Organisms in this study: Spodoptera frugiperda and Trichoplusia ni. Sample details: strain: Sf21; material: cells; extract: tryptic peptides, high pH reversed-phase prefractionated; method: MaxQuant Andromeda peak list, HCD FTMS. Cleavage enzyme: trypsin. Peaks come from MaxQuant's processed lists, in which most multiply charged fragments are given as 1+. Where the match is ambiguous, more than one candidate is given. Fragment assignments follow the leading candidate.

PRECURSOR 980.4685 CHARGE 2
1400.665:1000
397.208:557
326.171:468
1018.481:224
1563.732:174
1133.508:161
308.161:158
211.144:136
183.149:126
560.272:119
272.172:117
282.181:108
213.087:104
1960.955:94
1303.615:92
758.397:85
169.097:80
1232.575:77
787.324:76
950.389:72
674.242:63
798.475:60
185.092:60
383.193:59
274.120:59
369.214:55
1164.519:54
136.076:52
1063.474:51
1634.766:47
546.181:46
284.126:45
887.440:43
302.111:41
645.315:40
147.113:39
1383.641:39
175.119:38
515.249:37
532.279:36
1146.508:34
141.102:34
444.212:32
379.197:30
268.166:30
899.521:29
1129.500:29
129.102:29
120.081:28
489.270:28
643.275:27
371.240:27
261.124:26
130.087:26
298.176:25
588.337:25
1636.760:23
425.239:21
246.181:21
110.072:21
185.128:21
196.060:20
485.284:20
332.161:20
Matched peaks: immonium Y (136.076), PA-CO internal (141.102), PA internal (169.097), y1+ (175.119), PL-CO internal (183.149), a2+ (185.092), LA internal (185.128), PL internal (211.144), b2+ (213.087), YP internal (261.124), PAV internal (268.166), y2+ (272.172), LC(+57.02) internal (274.120), PLA internal (282.181), a3+ (298.176), b3-H2O+ (308.161), b3+ (326.171), AYP internal (332.161), a4+ (369.214), y3+ (371.240), b4-H2O+ (379.197), PAVD internal (383.193), b4+ (397.208), y4+ (485.284), a5+ (532.279), b5+ (560.272), PAVDME internal (643.275), y5+ (645.315), y6+ (758.397), y7+ (887.440), y8+ (1018.481), y9+ (1133.508), y10+ (1232.575), y11+ (1303.615), y12-NH3+ (1383.641), y12+ (1400.665), y13+ (1563.732), y14+ (1634.766)
Possible sequences:
#1 DPLAYPAVDMELC(+57.02)NVPR | 99%
Formula: C85H134N22O27S2 | Theoretical neutral mass: 1958.9230 Da | Precursor mass error: -0.3 ppm | Intensity explained: 81% | Bonds covered: 15 of 16 | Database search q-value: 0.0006